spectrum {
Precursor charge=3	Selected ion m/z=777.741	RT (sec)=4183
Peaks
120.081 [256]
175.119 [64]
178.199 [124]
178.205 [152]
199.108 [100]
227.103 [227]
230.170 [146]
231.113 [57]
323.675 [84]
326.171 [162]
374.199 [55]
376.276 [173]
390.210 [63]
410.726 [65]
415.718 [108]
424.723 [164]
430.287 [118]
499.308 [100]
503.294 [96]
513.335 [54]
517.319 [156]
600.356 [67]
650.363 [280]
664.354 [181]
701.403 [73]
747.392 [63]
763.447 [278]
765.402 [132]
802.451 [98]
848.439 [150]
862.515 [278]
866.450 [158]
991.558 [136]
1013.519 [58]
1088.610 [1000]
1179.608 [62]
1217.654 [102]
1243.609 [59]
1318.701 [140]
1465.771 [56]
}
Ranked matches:
  [+229.1629]-SISM[+15.9949]TTFTEPEVLFLQSR, 99%
Modifications: a TMT 6/10/11-plex tag on the N-terminus and oxidation on M4 | Monoisotopic mass: 2330.2031 Da | Explained intensity: 82% | Backbone bonds with an ion: 15 of 17 | Source protein: Arf-GAP domain and FG repeat-containing protein 2 (Agfg2, Q80WC7) | Protein's organism: Mus musculus
Ion assignments:
mz,ion
1088.61,y9
650.36,y5
763.45,y6
862.52,y7
120.08,imm(F)
227.10,int EP
664.35,b4
326.17,int PEV
866.45,b6
517.32,b3
848.44,b6-H2O
230.17,whole tag
1318.70,y11
991.56,y8
765.40,b5
430.29,b2
1217.65,y10
499.31,b3-H2O
199.11,int EP-CO
802.45,b6-CH4SO
503.29,y4
701.40,b5-CH4SO
600.36,b4-CH4SO
175.12,y1
390.21,y3
747.39,b5-H2O
1179.61,b9-CH4SO
1243.61,b9
1013.52,b7
1465.77,y12

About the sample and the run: Species of origin: Mus musculus. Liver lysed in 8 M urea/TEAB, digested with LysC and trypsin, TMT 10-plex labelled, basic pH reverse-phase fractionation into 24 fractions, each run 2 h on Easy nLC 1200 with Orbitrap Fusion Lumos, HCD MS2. Sample details: run type: fraction series; material: liver; genotype: Hlcs floxed; time: 24 h fasted; tmt mix: eGFP-injected control and iCre-injected Hlcs liver knockout; fraction: 4. Proteins were subjected to digestion with trypsin. The fragmentation method was HCD, and the measurements were made on Orbitrap Fusion Lumos.